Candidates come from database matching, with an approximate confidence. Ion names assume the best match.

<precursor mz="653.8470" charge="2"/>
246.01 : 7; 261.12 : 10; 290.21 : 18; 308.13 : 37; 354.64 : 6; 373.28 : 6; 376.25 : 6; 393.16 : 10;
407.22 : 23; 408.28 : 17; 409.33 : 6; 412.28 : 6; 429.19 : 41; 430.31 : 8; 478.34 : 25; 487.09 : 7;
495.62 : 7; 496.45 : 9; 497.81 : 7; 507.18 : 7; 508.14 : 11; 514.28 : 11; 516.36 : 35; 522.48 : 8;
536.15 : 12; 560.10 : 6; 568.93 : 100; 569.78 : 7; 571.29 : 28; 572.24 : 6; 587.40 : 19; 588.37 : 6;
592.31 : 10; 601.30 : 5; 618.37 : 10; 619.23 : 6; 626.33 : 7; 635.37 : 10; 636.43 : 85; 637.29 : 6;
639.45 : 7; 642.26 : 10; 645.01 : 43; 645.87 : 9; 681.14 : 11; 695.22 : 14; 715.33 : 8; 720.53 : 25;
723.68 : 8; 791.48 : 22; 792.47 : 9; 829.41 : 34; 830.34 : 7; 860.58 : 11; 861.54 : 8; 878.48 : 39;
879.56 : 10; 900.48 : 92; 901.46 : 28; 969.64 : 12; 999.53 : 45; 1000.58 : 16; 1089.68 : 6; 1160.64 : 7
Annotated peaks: {"429.19": "y4", "516.36": "y5", "587.40": "y6", "715.33": "y7", "829.41": "y8", "900.48": "y9", "999.53": "y10", "568.93": "y11^2+", "308.13": "b3", "407.22": "b4", "478.34": "b5", "592.31": "b6", "720.53": "b7", "791.48": "b8", "878.48": "b9", "1089.68": "b11", "1160.64": "b12", "412.28": "y4-NH3", "290.21": "b3-H2O", "645.01": "p-H2O^2+", "430.31": "y4 13C", "588.37": "y6 13C", "792.47": "b8 13C", "830.34": "y8 13C", "879.56": "b9 13C", "901.46": "y9 13C", "1000.58": "y10 13C"}
Assignment: GLHVANQASPNAK
Certainty: 99%
PTMs: none
Elemental formula: C55H91N19O18
Mass error: +0.4 ppm
Matched intensity: 63%
Cleavages seen: 10 of 12
Taxon: Staphylococcus aureus
Precursor neutral mass: 1305.679 Da
Residues whose order the peaks leave open: G1-L2, P10-N11

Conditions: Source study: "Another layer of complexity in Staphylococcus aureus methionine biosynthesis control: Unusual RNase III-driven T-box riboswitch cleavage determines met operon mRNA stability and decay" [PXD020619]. The sample was prepared from Staphylococcus aureus subsp. aureus str. Newman. The sample: strain: Newman; material: cells; medium: chemically defined medium without methionine; treatment: methionine addition after methionine deprivation; dose: 10 mM methionine; time: 240 min after methionine addition; method: Orbitrap Elite, label-free. Digested with trypsin. Frag. method: CID. Fragment m/z values are accurate only to about 0.5.